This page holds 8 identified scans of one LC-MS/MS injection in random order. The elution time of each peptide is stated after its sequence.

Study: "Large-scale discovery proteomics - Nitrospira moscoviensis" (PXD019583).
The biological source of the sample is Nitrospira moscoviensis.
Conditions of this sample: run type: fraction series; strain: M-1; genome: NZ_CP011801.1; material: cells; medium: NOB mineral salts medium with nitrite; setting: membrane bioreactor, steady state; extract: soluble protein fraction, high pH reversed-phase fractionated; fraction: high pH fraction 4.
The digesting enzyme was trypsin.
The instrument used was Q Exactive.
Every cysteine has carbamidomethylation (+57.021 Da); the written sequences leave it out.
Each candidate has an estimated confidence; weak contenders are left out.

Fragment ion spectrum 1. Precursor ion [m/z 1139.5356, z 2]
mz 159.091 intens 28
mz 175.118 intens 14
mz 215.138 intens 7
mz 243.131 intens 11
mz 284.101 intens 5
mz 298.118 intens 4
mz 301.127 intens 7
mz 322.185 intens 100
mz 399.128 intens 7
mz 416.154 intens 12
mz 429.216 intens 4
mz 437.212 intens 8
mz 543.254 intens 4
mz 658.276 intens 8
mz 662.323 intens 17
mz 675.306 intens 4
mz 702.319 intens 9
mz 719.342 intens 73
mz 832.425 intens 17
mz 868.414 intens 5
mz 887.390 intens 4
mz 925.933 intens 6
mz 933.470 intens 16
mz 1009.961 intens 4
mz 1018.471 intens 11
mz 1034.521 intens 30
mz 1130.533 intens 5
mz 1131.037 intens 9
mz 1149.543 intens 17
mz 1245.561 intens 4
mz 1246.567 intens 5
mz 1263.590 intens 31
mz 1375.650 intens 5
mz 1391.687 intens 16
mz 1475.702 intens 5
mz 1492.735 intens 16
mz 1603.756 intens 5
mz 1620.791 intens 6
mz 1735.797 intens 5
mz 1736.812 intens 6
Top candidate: LEWNDQTKNDTTIGPQDFR - confident
Ions assigned: 175.12 y_1; 322.19 y_2; 437.21 y_3; 662.32 y_5; 719.34 y_6; 832.43 y_7; 933.47 y_8; 1034.52 y_9; 1149.54 y_10; 1263.59 y_11; 1391.69 y_12; 1492.74 y_13; 1620.79 y_14; 1735.80 y_15; 868.41 y_15 2+; 1018.47 y_17 2+; 243.13 b_2; 429.22 b_3; 543.25 b_4; 658.28 b_5; 887.39 b_7; 702.32 y_6-NH3; 1245.56 y_11-H2O; 1246.57 y_11-NH3; 1475.70 y_13-NH3; 1603.76 y_14-NH3; 1009.96 y_17-NH3 2+; 215.14 a_2; 1130.53 prec-H2O 2+; 1131.04 prec-NH3 2+; 301.13 int. WN; 416.15 int. WND; 159.09 imm. W; 1736.81 y_15 13C
tR = 66.4 min

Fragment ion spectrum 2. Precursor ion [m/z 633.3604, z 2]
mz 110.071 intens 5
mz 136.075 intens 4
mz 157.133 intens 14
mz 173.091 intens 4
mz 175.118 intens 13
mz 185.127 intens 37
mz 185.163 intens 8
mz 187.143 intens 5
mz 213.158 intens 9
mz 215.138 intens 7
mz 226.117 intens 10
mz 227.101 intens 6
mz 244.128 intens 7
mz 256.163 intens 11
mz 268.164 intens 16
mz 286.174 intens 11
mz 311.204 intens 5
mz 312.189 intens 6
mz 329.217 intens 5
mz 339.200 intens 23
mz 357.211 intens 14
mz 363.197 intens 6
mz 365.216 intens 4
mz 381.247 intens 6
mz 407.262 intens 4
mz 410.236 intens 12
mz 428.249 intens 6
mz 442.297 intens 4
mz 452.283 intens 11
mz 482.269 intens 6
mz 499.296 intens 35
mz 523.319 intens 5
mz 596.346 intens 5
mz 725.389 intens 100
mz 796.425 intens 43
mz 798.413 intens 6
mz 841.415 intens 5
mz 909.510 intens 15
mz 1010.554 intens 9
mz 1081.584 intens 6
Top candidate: LAATLAPEPAGVR - confident
Ions assigned: 175.12 y_1; 499.30 y_5; 725.39 y_7; 363.20 y_7 2+; 796.43 y_8; 909.51 y_9; 1010.55 y_10; 1081.58 y_11; 185.13 b_2; 256.16 b_3; 357.21 b_4; 482.27 y_5-NH3; 339.20 b_4-H2O; 452.28 b_5-H2O; 523.32 b_6-H2O; 157.13 a_2; 329.22 a_4; 173.09 int. AT; 187.14 int. TL-CO; 215.14 int. TL; 226.12 int. PAG; 227.10 int. PE; 244.13 int. AAT; 268.16 int. ATL-H2O; 286.17 int. ATL
tR = 41.9 min

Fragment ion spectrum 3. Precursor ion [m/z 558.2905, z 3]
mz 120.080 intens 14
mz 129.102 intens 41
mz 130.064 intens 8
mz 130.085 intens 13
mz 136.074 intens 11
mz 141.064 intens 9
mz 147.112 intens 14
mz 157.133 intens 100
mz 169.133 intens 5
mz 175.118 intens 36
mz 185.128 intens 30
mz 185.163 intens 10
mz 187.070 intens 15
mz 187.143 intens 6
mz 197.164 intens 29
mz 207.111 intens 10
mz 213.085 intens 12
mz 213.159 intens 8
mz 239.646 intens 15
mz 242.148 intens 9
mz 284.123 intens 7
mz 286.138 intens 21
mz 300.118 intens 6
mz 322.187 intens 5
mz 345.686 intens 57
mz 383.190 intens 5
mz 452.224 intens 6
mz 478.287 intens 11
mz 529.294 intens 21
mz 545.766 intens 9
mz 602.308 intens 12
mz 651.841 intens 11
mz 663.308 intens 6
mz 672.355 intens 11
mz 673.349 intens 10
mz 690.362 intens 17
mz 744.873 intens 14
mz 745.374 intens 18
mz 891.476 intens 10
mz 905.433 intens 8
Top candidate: AIGEVLTSPDPDFRR - confident
Ions assigned: 175.12 y_1; 478.29 y_3; 239.65 y_3 2+; 690.36 y_5; 345.69 y_5 2+; 545.77 y_9 2+; 602.31 y_10 2+; 651.84 y_11 2+; 744.87 y_13 2+; 185.13 b_2; 242.15 b_3; 672.36 y_5-H2O; 157.13 a_2; 185.16 int. VL-CO; 187.07 int. GE; 213.09 int. PD; 213.16 int. VL; 286.14 int. GEV; 300.12 int. SPD; 120.08 imm. F; 745.37 y_13 2+ 13C
tR = 55.5 min

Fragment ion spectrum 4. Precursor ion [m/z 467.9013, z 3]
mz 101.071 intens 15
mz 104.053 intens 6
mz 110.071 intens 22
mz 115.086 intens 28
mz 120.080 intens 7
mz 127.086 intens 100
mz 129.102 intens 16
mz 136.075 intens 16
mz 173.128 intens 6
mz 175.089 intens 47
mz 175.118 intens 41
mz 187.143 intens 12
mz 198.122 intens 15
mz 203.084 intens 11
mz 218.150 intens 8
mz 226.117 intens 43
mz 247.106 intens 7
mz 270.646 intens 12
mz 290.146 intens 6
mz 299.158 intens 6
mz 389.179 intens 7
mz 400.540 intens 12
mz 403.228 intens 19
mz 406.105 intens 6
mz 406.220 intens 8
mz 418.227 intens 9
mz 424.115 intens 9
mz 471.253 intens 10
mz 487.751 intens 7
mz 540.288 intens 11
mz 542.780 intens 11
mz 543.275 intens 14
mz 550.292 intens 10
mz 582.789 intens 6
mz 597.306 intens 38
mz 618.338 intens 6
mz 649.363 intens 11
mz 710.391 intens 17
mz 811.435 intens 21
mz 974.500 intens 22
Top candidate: AMPQYTIGHLDR - confident
Ions assigned: 175.12 y_1; 290.15 y_2; 403.23 y_3; 540.29 y_4; 270.65 y_4 2+; 597.31 y_5; 299.16 y_5 2+; 710.39 y_6; 811.44 y_7; 406.22 y_7 2+; 974.50 y_8; 487.75 y_8 2+; 400.54 y_10 3+; 203.08 b_2; 542.78 y_9-H2O 2+; 543.28 y_9-NH3 2+; 175.09 a_2; 198.12 int. PQ-CO; 226.12 int. PQ; 389.18 int. PQY; 101.07 imm. Q; 104.05 imm. M; 110.07 imm. H; 136.08 imm. Y
tR = 44.4 min

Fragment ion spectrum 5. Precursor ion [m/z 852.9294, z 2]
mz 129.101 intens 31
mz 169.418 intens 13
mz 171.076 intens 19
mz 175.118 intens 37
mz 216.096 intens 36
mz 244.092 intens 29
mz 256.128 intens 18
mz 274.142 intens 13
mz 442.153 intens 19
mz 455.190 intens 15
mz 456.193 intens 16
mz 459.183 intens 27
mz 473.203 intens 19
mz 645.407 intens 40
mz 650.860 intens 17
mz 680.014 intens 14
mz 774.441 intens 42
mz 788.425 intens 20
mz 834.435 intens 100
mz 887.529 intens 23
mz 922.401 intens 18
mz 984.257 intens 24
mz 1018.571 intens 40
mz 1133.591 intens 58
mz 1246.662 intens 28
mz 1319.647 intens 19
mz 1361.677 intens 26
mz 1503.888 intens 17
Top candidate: NTQDIDMIELATGKR - confident
Ions assigned: 175.12 y_1; 645.41 y_6; 774.44 y_7; 887.53 y_8; 1018.57 y_9; 1133.59 y_10; 1246.66 y_11; 1361.68 y_12; 216.10 b_2; 459.18 b_4; 442.15 b_4-NH3; 244.09 int. QD
tR = 62.1 min

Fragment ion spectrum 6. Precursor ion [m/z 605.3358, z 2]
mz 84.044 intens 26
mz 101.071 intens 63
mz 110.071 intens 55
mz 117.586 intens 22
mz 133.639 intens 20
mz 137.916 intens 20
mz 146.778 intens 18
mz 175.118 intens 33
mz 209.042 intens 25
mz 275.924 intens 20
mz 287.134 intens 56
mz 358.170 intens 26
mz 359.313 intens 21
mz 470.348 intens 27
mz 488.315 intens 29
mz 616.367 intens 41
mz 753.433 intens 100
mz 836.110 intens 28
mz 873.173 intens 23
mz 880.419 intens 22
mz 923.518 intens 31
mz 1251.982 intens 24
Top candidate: TGQAVHQSLLR - confident
Ions assigned: 175.12 y_1; 488.32 y_4; 753.43 y_6; 287.13 b_3; 358.17 b_4; 84.04 imm. Q-NH3; 101.07 imm. Q; 110.07 imm. H
tR = 18.5 min

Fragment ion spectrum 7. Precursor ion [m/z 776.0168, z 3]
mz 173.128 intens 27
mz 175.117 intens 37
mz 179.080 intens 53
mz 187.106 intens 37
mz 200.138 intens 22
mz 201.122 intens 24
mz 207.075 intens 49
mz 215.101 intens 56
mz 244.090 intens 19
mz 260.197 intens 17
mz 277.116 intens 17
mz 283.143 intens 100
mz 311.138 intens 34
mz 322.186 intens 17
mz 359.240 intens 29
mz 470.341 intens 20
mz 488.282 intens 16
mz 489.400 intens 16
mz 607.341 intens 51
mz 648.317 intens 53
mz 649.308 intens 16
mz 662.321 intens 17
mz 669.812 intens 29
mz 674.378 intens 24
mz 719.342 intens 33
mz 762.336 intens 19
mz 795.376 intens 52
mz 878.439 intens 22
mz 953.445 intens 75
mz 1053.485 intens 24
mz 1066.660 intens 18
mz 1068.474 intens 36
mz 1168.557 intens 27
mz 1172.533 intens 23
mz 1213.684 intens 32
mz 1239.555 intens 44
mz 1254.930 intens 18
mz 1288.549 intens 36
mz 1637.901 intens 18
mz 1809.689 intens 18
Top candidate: YFENEKNIGYDGTFCELAR - confident
Ions assigned: 175.12 y_1; 359.24 y_3; 488.28 y_4; 648.32 y_5; 795.38 y_6; 953.45 y_8; 1068.47 y_9; 1288.55 y_11; 311.14 b_2; 283.14 a_2
tR = 70.5 min

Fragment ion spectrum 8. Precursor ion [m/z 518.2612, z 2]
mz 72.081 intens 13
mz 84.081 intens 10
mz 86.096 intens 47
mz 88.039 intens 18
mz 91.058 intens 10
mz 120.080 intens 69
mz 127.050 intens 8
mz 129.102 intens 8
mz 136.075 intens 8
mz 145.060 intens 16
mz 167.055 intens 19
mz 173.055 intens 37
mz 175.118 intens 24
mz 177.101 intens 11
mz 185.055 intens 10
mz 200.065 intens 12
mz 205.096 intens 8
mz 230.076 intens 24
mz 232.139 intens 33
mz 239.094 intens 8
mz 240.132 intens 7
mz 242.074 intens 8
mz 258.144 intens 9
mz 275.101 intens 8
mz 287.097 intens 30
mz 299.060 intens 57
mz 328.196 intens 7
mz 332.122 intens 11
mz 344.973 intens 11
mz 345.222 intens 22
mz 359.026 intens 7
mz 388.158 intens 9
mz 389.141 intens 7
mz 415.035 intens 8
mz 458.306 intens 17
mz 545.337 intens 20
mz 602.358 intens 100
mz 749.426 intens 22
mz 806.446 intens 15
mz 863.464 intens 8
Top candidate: DGGGFGSIIGR - confident
Ions assigned: 175.12 y_1; 232.14 y_2; 345.22 y_3; 458.31 y_4; 545.34 y_5; 602.36 y_6; 749.43 y_7; 806.45 y_8; 863.46 y_9; 173.06 b_2; 230.08 b_3; 287.10 b_4; 328.20 y_3-NH3; 88.04 a_1; 145.06 a_2; 177.10 int. GF-CO; 205.10 int. GF; 240.13 int. GSI-H2O; 258.14 int. GSI; 86.10 imm. L/I; 120.08 imm. F
tR = 56.3 min